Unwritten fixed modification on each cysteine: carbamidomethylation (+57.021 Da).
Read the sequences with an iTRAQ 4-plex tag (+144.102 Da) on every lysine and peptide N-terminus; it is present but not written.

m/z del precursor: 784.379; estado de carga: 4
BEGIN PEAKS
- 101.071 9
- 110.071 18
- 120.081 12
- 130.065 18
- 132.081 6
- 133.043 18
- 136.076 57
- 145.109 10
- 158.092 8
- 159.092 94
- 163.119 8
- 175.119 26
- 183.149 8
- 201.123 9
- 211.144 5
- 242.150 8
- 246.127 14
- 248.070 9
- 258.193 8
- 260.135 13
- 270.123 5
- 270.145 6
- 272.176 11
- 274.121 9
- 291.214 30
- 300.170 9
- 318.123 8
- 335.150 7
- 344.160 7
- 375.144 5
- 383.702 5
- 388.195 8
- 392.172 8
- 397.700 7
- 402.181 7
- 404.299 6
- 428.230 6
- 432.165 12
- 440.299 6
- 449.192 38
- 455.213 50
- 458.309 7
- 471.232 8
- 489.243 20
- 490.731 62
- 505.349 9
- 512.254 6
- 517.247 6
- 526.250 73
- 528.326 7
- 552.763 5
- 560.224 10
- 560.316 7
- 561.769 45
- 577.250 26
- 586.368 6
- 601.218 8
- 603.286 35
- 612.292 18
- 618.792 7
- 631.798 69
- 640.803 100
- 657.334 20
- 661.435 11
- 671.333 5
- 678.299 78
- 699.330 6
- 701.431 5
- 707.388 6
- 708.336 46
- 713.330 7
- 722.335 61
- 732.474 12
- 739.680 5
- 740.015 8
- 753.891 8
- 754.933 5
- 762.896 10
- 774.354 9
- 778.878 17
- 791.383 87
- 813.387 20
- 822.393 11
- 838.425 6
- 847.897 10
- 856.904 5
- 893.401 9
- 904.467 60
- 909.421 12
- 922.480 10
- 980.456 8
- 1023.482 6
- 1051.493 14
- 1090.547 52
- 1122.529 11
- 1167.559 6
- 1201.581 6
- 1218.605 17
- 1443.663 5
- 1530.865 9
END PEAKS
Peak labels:
- Imm-Q, 101.071
- Imm-H, 110.071
- Imm-C(cam), 133.043
- Imm-Y, 136.076
- cleaved tag, 145.109
- y(1)-NH3, 158.092
- Imm-W, 159.092
- y(1), 175.119
- LS internal, 201.123
- LQ internal, 242.150
- CL-CO internal, 246.127
- SC internal, 248.070
- b(1), 260.135
- ATP internal, 270.145
- WL-CO internal, 272.176
- CL internal, 274.121
- WL internal, 300.170
- y(2)-NH3, 318.123
- y(2), 335.150
- y(3)-NH3, 375.144
- b(3), 388.195
- y(3), 392.172
- b(7)^2, 397.700
- CLQ internal, 402.181
- LQW internal, 428.230
- y(4)-NH3, 432.165
- y(4), 449.192
- b(8)^2, 455.213
- b(4)-H2O, 471.232
- b(4), 489.243
- b(9)^2, 490.731
- b(10)-H2O^2, 517.247
- b(10)^2, 526.250
- b(11)-H2O^2, 552.763
- y(5)-NH3, 560.224
- b(11)^2, 561.769
- y(5), 577.250
- b(12)-H2O^2, 603.286
- b(12)^2, 612.292
- b(13)-H2O^2, 631.798
- b(13)^2, 640.803
- b(6), 657.334
- y(6), 678.299
- b(14)-H2O^2, 713.330
- b(14)^2, 722.335
- y(7)-NH3, 774.354
- b(15)^2, 778.878
- y(7), 791.383
- b(16)-H2O^2, 813.387
- b(16)^2, 822.393
- b(17)-H2O^2, 893.401
- y(8), 904.467
- b(8), 909.421
- b(9), 980.456
- b(10), 1051.493
- y(9), 1090.547
- b(11), 1122.529
- y(10)-NH3, 1201.581
- y(10), 1218.605
- b(14), 1443.663
What it could be:
1) N[Deamidated]GATPAHDAAATGYLSCLQWLLTQGGCR (99%)
Intensity explained: 80% | Backbone bonds with an ion: 24 of 27 | Protein's organism: Mus musculus

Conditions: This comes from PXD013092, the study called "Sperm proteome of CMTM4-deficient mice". Taxon: Mus musculus. Conditions of this sample: material: sperm; itraq mix: Cmtm4 knockout and wild type. Proteins were proteolysed with trypsin. Recorded on Q Exactive.